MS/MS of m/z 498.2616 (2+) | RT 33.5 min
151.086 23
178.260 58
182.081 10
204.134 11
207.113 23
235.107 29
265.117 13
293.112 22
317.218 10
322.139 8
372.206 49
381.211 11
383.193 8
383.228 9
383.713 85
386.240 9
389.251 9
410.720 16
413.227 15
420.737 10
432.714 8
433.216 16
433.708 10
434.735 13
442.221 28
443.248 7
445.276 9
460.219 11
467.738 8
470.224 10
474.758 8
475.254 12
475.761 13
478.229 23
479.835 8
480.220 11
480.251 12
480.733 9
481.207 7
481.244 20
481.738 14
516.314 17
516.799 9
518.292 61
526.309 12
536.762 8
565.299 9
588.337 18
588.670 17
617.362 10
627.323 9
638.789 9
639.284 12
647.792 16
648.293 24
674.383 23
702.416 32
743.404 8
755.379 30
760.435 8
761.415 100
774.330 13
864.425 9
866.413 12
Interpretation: YASGVERTI, probability 0.99
Mods: none
Mass error: +0.3 ppm
Explained intensity: 33%
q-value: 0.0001
From protein: Unconventional myosin-IXb (MYO9B, Q13459)
Location: 264-272
Taxon: Homo sapiens
Precursor neutral mass: 994.509 Da
Residues whose order the peaks leave open: Y1-A2, R7-T8
Fragment matches: 207.113 [a2], 235.107 [b2], 322.139 [b3], 372.206 [y7-H2O(2+)], 381.211 [y7(2+)], 389.251 [y3], 432.714 [b8(2+)], 460.219 [b5-H2O], 478.229 [b5], 518.292 [y4], 617.362 [y5], 674.383 [y6], 743.404 [y7-H2O], 761.415 [y7], 864.425 [b8]

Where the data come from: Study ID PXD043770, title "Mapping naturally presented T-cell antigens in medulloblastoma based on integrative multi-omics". Organism of origin: Homo sapiens. Recorded for this sample: material: brain tumor tissue; clinical group: medulloblastoma; extract: HLA class I immunoprecipitation (W6/32). Digestion enzyme: none used. Spectra were recorded on Orbitrap Fusion Lumos using CID fragmentation.